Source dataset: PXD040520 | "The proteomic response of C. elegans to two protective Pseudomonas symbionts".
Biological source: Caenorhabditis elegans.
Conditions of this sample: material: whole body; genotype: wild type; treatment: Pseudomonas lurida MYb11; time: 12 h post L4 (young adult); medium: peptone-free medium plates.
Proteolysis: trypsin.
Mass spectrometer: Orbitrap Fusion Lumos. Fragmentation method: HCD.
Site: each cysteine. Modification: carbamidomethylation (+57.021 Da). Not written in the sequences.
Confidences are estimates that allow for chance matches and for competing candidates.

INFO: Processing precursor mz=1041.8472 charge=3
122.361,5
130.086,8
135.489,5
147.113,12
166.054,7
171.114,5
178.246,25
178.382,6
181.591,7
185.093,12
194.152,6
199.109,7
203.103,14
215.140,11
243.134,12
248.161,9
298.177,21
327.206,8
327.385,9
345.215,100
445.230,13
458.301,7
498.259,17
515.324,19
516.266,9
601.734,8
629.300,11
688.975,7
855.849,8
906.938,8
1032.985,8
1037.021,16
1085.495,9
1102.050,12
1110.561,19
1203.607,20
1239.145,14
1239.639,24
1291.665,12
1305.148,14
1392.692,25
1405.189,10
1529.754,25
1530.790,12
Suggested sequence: TTIEAMASVFGGTQSLHTNSFDEALGLPTK [very likely]
Modifications: none; Elemental formula: C136H215N35O47S; Error: -1.0 ppm; Explained intensity: 69%; Cleavages seen: 14 of 29; Observed mass: 3122.520 Da
Peak assignments: 147.113 -> y1, 248.161 -> y2, 345.215 -> y3, 458.301 -> y4, 515.324 -> y5, 1291.665 -> y12, 1392.692 -> y13, 1529.754 -> y14, 1037.021 -> y20²⁺, 1110.561 -> y21²⁺, 1203.607 -> y23²⁺, 203.103 -> b2, 445.230 -> b4, 516.266 -> b5, 130.086 -> y1-NH3, 327.206 -> y3-H2O, 1102.050 -> y21-NH3²⁺, 185.093 -> b2-H2O, 298.177 -> b3-H2O, 498.259 -> b5-H2O, 629.300 -> b6-H2O, 171.114 -> int(LG), 199.109 -> int(PT), 215.140 -> int(TI), 243.134 -> int(IE)